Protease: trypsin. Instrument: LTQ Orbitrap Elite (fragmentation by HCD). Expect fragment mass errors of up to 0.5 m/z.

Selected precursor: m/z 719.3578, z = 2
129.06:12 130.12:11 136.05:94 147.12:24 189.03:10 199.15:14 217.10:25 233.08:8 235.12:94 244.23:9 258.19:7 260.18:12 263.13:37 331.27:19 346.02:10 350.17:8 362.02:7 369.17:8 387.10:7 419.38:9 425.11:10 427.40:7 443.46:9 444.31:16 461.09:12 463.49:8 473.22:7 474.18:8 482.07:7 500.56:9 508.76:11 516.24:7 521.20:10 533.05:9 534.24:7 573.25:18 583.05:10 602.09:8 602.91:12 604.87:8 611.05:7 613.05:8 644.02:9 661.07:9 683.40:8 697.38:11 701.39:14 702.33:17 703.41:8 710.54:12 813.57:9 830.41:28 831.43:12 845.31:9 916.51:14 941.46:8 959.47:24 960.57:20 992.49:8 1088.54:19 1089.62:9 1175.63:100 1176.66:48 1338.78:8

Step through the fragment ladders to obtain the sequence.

Precursor at m/z 719.3578 and 2+, hence neutral mass 1436.701 Da.

y series from the C-terminal end, starting value H2O + H+ (19.018):
y1 147.12: +128.10 = K/Q
y2 260.18: +113.06 = L/I
y3 331.27: +71.09 = A
y4 444.31: +113.04 = L/I
y5 573.25: +128.94 = E
y6 702.33: +129.08 = E
y7 830.41: +128.08 = K/Q
y8 959.47: +129.06 = E
y9 1088.54: +129.07 = E
y10 1175.63: +87.09 = S
y11 1338.78: +163.15 = Y
Last y -> MH+ (whole peptide): 98.93 = V

b-ion series, N-terminus onward, starting at 1.007 (a proton):
b2 263.13: +262.12 = a gap that may be D + F, or D + M(+15.99), or M + M, or V + Y (this step gives no order)
b3 350.17: +87.04 = S

The peptide comes out as VYSEEQEEIAIK, calculated mass 1436.703 Da. These steps cannot tell L from I or K from Q.

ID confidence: very high
Assignments: 1175.63 y10; 136.05 immonium Y; 235.12 a2; 1176.66 y10 M+1; 263.13 b2; 830.41 y7; 147.12 y1; 959.47 y8; 1088.54 y9; 331.27 y3; 573.25 y5; 702.33 y6; 444.31 y4; 129.06 y1-H2O; 260.18 y2; 831.43 y7 M+1; 710.54 p-H2O^2; 1089.62 y9 M+1; 350.17 b3; 1338.78 y11; 703.41 y6 M+1; 941.46 y8-H2O; 427.40 y4-NH3